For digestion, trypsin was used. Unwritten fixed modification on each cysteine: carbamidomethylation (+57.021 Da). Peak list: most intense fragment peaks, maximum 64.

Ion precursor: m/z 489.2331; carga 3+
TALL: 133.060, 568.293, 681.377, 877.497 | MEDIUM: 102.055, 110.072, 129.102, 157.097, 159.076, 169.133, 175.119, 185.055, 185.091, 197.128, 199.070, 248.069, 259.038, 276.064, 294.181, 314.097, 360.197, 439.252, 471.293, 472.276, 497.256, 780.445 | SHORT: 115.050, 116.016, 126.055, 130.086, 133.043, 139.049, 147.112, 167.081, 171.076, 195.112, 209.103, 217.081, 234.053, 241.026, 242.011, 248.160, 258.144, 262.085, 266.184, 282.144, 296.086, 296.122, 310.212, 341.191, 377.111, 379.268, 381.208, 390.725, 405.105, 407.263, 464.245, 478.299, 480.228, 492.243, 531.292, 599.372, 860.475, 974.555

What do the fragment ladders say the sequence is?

The uncharged mass of the precursor at m/z 489.2331 (3+) is 1464.677 Da.

y series, C-terminal end first, starting from the mass of water plus a proton (19.018):
y1 175.119: +156.101 = R
y3 360.197: +185.078 = possibly A + N, or G + Q
y4 497.256: +137.059 = H
y5 568.293: +71.037 = A
y6 681.377: +113.084 = L/I
y7 780.445: +99.068 = V
y8 877.497: +97.052 = P
y9 974.555: +97.058 = P
How far from the last y ion to MH+? 491.13 = a stretch of undetermined residues

Reading the b ions from the N-terminus, with a proton (1.007) as the start:
b2 276.064: +275.057 = possibly C(+57.02) + D
b3 405.105: +129.041 = E

Joining the ladders at b 405.105 and y 974.555: 87.03 = S

Combined: <275.057>ESPPVLAH<185.078>R. These steps give only the mass of each gap. I and L are not distinguished.

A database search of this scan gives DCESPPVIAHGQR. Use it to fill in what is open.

- DC[Carbamidomethyl]: calculated 275.058, observed 275.057
- GQ: calculated 185.080, observed 185.078
The whole peptide comes to 1464.678 Da, against 1464.677 measured.

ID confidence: 0.99
Annotation: 175.119 y1, 360.197 y3, 497.256 y4, 568.293 y5, 681.377 y6, 341.191 y6(2+), 780.445 y7, 390.725 y7(2+), 877.497 y8, 439.252 y8(2+), 974.555 y9, 531.292 y10(2+), 276.064 b2, 405.105 b3, 480.228 y4-NH3, 860.475 y8-NH3, 248.069 a2, 377.111 a3, 157.097 SP-CO internal, 167.081 SP-H2O internal, 169.133 PV-CO internal, 185.091 SP internal, 195.112 PP internal, 197.128 PV internal, 199.070 ES-H2O internal, 209.103 AH internal, 217.081 ES internal, 282.144 SPP internal, 294.181 PPV internal, 310.212 PVI internal, 407.263 PPVI internal, 478.299 PPVIA internal, 102.055 E immonium, 110.072 H immonium, 133.043 C(cam) immonium